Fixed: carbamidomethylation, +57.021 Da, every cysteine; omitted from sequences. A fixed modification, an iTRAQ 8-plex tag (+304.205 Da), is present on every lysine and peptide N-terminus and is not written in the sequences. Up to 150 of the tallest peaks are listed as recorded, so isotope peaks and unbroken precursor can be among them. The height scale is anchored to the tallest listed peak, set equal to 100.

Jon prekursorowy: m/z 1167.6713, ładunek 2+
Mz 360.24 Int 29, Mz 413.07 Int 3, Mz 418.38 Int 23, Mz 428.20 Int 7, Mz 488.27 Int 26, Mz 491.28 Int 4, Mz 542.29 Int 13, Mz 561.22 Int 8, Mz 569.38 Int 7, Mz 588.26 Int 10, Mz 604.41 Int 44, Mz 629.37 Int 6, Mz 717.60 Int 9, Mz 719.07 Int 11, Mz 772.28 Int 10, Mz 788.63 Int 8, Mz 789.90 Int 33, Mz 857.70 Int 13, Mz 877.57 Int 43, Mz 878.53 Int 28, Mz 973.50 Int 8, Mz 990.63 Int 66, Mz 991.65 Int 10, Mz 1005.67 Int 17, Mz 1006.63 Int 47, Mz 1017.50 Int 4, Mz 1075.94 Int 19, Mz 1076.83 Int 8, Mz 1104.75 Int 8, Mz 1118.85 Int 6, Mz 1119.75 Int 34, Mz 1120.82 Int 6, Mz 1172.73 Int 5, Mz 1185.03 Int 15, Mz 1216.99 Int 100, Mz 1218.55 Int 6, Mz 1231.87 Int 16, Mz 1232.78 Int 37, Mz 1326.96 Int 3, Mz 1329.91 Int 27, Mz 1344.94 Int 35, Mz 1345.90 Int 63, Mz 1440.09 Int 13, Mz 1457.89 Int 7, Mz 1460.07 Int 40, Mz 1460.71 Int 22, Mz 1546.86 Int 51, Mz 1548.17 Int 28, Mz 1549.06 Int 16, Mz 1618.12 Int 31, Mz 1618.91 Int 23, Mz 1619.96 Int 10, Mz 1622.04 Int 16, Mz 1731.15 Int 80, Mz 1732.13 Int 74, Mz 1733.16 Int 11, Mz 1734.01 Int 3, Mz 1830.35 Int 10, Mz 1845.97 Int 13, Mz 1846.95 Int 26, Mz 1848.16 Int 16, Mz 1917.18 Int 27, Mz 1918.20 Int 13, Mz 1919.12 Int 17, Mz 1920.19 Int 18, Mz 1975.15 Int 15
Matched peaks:
ion	m/z
y4	360.24
b1	418.38
y5	488.27
b3	604.41
b4	717.60
b5	788.63
b6-H2O	857.70
y8	877.57
y8 M+1	878.53
b7-NH3	973.50
b7	990.63
b7 M+1	991.65
y9	1005.67
y10	1118.85
b9	1216.99
y11	1231.87
y12-H2O	1326.96
b10	1329.91
y12	1344.94
b11-H2O	1440.09
b11	1457.89
y13	1460.07
y14	1546.86
y15	1618.12
y16	1731.15
y16 M+1	1732.13
y17	1845.97
b14	1846.95
y18	1917.18
y18 M+1	1918.20
b15	1975.15
Sequences that fit: {"LADLASDLLLQYLLQGGAR": "secure, 99%"}
Molecular formula: C98[13C]7H176N27[15N]O31; Theoretical neutral mass: 2333.3262 Da; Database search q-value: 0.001; From protein: Neurosecretory protein VGF (Vgf, P20156); Measured neutral mass: 2333.328 Da

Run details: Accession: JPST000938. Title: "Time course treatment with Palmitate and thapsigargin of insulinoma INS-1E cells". Sampled organism(s): Rattus rattus. Sample conditions: material: INS-1E insulinoma cells; strain: INS-1E. Peptides were produced with trypsin as the protease. Acquisition: CID on LTQ Orbitrap Velos. The fragment scans are low resolution (about ±0.5 m/z).